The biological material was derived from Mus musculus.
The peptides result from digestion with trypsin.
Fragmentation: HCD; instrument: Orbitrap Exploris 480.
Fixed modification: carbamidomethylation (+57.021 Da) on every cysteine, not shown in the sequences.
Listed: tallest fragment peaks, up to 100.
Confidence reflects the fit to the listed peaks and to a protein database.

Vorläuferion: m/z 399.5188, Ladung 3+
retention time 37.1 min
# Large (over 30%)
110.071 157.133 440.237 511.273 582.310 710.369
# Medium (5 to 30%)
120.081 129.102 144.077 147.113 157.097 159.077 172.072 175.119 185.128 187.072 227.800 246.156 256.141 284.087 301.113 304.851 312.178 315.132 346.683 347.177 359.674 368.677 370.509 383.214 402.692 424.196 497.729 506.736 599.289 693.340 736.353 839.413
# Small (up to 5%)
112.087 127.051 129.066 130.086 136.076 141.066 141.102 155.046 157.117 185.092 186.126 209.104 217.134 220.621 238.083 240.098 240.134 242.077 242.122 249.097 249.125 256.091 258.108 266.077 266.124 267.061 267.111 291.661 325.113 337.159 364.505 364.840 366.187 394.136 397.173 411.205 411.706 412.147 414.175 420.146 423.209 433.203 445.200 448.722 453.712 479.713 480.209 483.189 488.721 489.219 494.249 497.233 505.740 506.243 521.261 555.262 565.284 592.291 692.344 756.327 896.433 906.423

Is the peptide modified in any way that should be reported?
Negative.

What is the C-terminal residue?
Arginine (R)

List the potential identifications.
* SPFEHSAEHR, very strong

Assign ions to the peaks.
imm(H) = 110.071; y1 = 175.119; y5 = 599.289; y6(2+) = 368.677; a2 = 157.097; y2 = 312.178; imm(F) = 120.081; y8(2+) = 506.736; y3-NH3 = 424.196; y6-H2O(2+) = 359.674; y6 = 736.353; y9(3+) = 370.509; y8-H2O(2+) = 497.729; y9(2+) = 555.262; y3-H2O = 423.209; y7(2+) = 433.203; b2 = 185.092; y4-H2O = 494.249; b7 = 756.327; imm(R-NH3) = 112.087
Another precursor seems to contribute: ALNGEQAAGHAR (3+), giving b2 = 185.128; y2 = 246.156; y3 = 383.214; y4 = 440.237; y5 = 511.273; y6 = 582.310; y7 = 710.369; y8 = 839.413; y9 = 896.433